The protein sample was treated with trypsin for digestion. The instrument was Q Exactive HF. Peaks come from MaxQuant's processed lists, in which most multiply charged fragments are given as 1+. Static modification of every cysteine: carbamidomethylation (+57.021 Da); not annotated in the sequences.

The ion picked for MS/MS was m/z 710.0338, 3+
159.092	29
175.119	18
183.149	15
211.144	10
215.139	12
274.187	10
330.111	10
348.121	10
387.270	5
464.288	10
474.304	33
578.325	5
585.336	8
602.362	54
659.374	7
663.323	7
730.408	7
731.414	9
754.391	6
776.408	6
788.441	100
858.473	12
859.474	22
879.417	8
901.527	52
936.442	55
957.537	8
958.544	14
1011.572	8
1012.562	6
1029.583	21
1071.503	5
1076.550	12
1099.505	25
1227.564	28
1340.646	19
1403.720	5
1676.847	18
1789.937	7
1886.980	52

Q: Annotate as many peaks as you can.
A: 175.119 y1 | 274.187 y2 | 387.270 y3 | 474.304 y4 | 602.362 y5 | 788.441 y6 | 901.527 y7 | 1029.583 y8 | 211.144 b2 | 464.288 b5 | 578.325 b6 | 879.417 b9 | 936.442 b10 | 1099.505 b11 | 1227.564 b12 | 1340.646 b13 | 585.336 y5-NH3 | 1011.572 y8-H2O | 1012.562 y8-NH3 | 183.149 a2 | 1071.503 a11 | 159.092 W immonium

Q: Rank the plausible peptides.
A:
* LPPGVNGEDGYQLWQSLVR | very strong

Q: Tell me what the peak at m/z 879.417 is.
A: m/z 879.417 is due to b9, that is, the first 9 residues (LPPGVNGED), charge 1+.

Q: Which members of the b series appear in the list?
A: b2, b5, b6, b9, b10, b11, b12 and b13.